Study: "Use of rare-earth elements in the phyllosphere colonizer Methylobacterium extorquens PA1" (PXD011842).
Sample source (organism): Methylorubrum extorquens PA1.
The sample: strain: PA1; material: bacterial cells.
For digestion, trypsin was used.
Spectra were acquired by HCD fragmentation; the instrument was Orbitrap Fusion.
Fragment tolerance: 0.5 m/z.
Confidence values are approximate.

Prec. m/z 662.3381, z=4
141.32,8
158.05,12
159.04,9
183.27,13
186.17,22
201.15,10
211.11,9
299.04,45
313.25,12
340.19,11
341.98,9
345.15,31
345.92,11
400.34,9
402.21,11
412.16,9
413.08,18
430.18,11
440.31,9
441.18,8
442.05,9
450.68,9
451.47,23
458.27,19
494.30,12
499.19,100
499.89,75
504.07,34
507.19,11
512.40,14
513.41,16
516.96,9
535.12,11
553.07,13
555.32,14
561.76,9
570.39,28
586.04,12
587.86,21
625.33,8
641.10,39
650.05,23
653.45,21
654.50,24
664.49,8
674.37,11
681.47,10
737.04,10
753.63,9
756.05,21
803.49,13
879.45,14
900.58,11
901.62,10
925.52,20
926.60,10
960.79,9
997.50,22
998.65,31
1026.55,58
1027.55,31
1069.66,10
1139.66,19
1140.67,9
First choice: SGEAIPATPGTGVPIETAPPPAGEHHR [strong, 90%]
Modifications: none
Precursor error: +1.3 ppm
Intensity explained: 29%
Source protein: Uncharacterized protein (KEC54_09765, A0AAX3WJP9)
Residues: 61-87
Organism: Methylorubrum extorquens
Order not fixed by the main ion series: S1-A4, A7-T8, P9-V13, P14-I15, E16-A18, P21-R27
What each peak is: b4+ at 345.15; y7++ at 402.21; b5-H2O+ at 440.31; b5+ at 458.27; y9++ at 499.19; y14+++ at 504.07; b6+ at 555.32; y19+++ at 641.10; y12++ at 650.05; y7+ at 803.49; y8+ at 900.58; y19++ at 960.79; y9+ at 997.50